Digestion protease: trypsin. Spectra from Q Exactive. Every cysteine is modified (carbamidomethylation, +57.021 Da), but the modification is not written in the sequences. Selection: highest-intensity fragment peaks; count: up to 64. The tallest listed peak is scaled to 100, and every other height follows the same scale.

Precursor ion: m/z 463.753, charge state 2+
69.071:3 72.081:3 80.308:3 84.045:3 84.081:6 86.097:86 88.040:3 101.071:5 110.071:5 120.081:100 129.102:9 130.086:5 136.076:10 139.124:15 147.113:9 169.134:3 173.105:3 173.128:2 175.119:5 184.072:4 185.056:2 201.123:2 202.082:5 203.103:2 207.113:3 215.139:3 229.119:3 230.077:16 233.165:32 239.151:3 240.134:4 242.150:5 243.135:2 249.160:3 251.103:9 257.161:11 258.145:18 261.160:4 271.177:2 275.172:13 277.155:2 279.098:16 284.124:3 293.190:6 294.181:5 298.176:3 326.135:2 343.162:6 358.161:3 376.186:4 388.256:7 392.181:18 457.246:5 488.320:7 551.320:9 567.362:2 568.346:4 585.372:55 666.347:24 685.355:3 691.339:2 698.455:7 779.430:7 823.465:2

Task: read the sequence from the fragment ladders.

The neutral mass of the precursor (m/z 463.753, 2+) is 925.491 Da.

With water plus a proton (19.018) as the starting point, the y ladder from the C-terminus reads:
y1 147.113: +128.095 = K
y2 294.181: +147.068 = F
y4 551.320: +257.139 = a gap that may be E + K, or R + T (this step gives no order)
y5 666.347: +115.027 = D
y6 779.430: +113.083 = L/I
Remainder from the last y ion to MH+: 147.07 = F

The b ions, taken from the N-terminus, build up from a proton (1.007):
b2 261.160: +260.153 = a gap that may be F + L/I (this step gives no order)
b3 376.186: +115.026 = D

So far the sequence reads FLD<257.139>FK, with masses in place of the unread parts. L = Leu or Ile.

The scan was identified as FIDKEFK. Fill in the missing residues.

Gap 257.139 -> KE (257.138)
Total: 925.491 Da calculated, 925.491 Da from the precursor.

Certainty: highly likely
Ions assigned: 147.113 (y1), 294.181 (y2), 551.320 (y4), 666.347 (y5), 779.430 (y6), 261.160 (b2), 376.186 (b3), 129.102 (y1-H2O), 130.086 (y1-NH3), 277.155 (y2-NH3), 233.165 (a2), 201.123 (ID-CO internal), 229.119 (ID internal), 240.134 (KE-H2O internal), 258.145 (KE internal), 84.045 (immonium E-H2O), 84.081 (immonium K-NH3), 86.097 (immonium L/I), 88.040 (immonium D), 120.081 (immonium F)
Looks chimeric with: NDLPSIIR (2+), giving 175.119 (y1), 230.077 (b2), 343.162 (b3), 488.320 (y4), 585.372 (y5), 698.455 (y6)